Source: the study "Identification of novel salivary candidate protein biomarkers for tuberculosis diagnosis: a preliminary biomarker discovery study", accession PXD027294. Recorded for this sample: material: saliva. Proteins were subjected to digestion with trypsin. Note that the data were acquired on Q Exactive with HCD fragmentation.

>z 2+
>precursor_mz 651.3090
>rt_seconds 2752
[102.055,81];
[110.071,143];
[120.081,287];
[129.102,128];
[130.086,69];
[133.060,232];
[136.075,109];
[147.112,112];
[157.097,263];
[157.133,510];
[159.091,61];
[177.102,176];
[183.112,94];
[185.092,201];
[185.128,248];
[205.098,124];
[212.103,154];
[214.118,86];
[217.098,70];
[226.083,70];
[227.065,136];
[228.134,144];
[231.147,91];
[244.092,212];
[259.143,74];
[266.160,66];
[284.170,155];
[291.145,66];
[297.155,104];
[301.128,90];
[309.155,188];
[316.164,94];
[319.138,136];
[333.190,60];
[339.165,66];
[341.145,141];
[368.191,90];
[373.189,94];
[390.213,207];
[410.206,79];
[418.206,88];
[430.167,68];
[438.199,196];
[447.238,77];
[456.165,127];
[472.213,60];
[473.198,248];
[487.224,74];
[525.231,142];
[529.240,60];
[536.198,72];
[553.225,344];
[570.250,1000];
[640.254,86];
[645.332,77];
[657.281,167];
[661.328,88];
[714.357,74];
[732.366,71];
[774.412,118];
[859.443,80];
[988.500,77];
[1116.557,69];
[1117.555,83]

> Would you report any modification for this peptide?
Modifications to report: none.

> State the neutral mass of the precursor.
That works out to 1300.603 Da: (m/z − 1.00728) × 2.

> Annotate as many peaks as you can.
133.060 is y1, 473.198 is y4, 570.250 is y5, 657.281 is y6, 205.098 is b2, 319.138 is b4, 418.206 is b5, 645.332 is b7, 732.366 is b8, 244.092 is y2-H2O, 553.225 is y5-NH3, 640.254 is y6-NH3, 301.128 is b4-H2O, 529.240 is b6-NH3, 714.357 is b8-H2O, 177.102 is a2, 291.145 is a4, 390.213 is a5, 214.118 is int(GGV), 309.155 is int(PPN), 341.145 is int(PNE), 438.199 is int(PPNE), 102.055 is immonium E, 120.081 is immonium F

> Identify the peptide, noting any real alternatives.
GFGGVQVSPPNEN
Match confidence: confident